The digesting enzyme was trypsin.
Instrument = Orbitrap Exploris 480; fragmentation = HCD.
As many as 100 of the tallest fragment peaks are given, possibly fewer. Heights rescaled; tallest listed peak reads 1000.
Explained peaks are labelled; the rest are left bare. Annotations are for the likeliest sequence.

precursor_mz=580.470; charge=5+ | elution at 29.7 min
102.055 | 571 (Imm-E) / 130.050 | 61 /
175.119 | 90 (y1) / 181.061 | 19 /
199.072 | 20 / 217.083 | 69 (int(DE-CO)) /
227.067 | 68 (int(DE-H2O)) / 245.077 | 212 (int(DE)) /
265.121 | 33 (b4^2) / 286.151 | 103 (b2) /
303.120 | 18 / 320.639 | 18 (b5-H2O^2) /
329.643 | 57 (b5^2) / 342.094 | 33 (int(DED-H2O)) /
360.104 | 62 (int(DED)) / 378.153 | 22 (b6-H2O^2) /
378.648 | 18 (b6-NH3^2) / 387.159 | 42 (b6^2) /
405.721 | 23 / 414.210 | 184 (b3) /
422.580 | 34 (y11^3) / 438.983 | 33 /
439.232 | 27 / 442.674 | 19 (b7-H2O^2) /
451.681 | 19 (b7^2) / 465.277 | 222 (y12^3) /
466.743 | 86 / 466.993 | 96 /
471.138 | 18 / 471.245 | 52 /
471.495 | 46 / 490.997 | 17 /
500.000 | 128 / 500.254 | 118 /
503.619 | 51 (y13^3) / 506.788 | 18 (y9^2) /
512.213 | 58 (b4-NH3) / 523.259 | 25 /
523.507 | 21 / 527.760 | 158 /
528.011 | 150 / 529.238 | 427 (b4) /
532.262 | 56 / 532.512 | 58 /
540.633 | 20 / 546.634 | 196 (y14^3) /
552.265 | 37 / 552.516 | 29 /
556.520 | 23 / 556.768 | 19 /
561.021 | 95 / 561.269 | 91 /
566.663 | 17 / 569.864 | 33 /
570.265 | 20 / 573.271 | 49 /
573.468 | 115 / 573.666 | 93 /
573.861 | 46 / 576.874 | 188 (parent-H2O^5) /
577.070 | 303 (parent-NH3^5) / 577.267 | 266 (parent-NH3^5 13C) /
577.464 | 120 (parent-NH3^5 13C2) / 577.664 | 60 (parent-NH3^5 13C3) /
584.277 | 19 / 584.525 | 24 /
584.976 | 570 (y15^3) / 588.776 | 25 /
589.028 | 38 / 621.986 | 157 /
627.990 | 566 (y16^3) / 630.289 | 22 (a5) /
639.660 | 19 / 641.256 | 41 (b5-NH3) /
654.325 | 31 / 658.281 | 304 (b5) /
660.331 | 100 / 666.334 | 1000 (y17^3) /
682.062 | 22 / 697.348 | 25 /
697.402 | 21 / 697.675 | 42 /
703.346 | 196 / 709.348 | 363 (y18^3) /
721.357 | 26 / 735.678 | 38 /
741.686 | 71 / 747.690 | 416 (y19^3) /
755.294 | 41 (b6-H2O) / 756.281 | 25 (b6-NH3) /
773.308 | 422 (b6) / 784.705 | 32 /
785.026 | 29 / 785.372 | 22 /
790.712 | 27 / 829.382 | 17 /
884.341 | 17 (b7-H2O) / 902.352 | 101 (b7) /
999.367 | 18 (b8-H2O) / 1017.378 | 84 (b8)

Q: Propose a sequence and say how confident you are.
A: REQDEDEDEDEDKPRPSRPSQGKR
Match probability: 0.99

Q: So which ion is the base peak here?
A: m/z 666.334 is y17^3: the last 17 residues (DEDEDKPRPSRPSQGKR), charge 3+.

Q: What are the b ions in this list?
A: b2, b3, b4, b5, b6, b7 and b8.

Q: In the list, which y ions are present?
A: y1, y9, y11, y12, y13, y14, y15, y16, y17, y18 and y19.

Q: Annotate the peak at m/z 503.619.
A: Peak m/z 503.619 -> y13^3: the last 13 residues (DKPRPSRPSQGKR), charge 3+.